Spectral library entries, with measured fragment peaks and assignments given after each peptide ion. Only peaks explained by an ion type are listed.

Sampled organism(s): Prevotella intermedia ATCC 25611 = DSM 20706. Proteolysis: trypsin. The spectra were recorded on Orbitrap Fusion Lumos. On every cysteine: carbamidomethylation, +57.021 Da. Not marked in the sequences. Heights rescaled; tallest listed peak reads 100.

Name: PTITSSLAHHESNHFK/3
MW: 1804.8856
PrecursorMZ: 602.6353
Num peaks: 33
110.071 58 imm(H)
120.080 21 imm(F)
129.102 93 y1-18
130.086 22 y1-17
147.113 46 y1
171.113 83 a2
181.097 53 b2-18
187.144 31 int. TI-28
197.128 10 int. TI-18
199.108 77 b2
201.124 11 int. SL
215.139 20 int. TI
294.181 65 y2
431.240 12 y3
449.712 17 y7(2+)
518.242 19 y8(2+)
610.300 11 y10(2+)
632.316 18 y5
653.818 11 y11(2+)
654.323 12 y11(2+)+i
688.334 15 b13(2+)
697.335 39 y12(2+)
738.855 20 y13-18(2+)
747.859 91 y13(2+)
748.361 100 y13(2+)+i
761.360 28 y6
795.893 26 y14-17(2+)
804.400 84 y14(2+)
845.919 16 y15-18(2+)
854.924 61 y15(2+)
898.417 52 y7
1035.478 29 y8
1106.515 25 y9
Est. probability: 99%

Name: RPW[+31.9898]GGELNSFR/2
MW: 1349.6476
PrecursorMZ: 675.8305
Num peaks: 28
112.086 7 imm(R-17)
120.080 14 imm(F)
157.108 14 y1-18
158.092 5 y1-17
175.118 31 y1
237.134 4 b2-17
254.161 6 b2
305.160 5 y2-17
316.128 4 int. PW[+31.9898]
322.187 4 y2
392.192 4 y3-17
454.222 7 b3-18
472.229 22 b3
506.235 7 y4-17
636.344 11 y5
666.825 43 precursor-18(2+)
667.320 100 precursor-17(2+)
715.312 10 b6
828.398 8 b7
879.431 28 y8
1001.475 5 a9
1012.453 7 b9-17
1029.466 6 b9
1097.501 5 y9
1148.548 5 a10
1176.542 8 b10
1177.543 9 b10+i
1194.551 22 y10
Est. probability: 90%